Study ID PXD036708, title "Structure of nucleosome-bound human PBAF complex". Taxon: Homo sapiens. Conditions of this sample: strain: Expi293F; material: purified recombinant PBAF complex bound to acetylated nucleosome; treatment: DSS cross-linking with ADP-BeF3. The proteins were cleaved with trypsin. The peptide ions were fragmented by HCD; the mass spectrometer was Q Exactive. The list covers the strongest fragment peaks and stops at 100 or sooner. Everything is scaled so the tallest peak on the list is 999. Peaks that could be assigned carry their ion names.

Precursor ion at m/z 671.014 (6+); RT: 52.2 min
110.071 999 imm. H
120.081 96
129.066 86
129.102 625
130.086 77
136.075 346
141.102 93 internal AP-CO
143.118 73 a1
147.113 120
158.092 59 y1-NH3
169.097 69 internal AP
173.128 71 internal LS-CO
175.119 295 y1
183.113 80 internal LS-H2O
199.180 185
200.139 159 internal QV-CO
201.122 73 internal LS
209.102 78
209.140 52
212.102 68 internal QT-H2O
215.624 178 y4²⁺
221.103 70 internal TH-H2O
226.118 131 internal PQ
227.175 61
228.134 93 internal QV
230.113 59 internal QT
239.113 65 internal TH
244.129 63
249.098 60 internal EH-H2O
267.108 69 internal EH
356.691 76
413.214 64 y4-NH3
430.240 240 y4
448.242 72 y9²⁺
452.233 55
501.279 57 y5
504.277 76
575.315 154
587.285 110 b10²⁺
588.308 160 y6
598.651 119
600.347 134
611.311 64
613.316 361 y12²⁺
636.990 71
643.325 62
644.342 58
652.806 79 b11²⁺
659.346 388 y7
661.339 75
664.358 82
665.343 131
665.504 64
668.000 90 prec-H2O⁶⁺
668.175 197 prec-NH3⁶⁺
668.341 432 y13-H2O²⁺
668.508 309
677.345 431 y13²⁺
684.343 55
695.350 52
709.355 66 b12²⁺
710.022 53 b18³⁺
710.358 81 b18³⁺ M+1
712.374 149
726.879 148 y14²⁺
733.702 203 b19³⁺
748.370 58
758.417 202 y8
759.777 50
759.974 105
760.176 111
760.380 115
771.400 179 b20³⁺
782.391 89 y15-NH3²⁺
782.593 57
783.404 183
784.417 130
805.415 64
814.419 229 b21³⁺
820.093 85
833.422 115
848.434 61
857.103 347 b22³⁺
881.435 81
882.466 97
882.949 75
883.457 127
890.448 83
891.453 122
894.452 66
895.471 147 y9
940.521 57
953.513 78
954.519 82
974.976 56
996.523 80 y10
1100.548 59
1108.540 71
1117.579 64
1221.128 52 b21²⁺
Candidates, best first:
1) (+57.02)-LIEHPSSSHQMLSEIRPQAIEQVQTQTHVASAPASR - 15%
2) LIEHPSSSH(+57.02)QMLSEIRPQAIEQVQTQTHVASAPASR - 10%
3) LIEH(+57.02)PSSSHQMLSEIRPQAIEQVQTQTHVASAPASR - 10%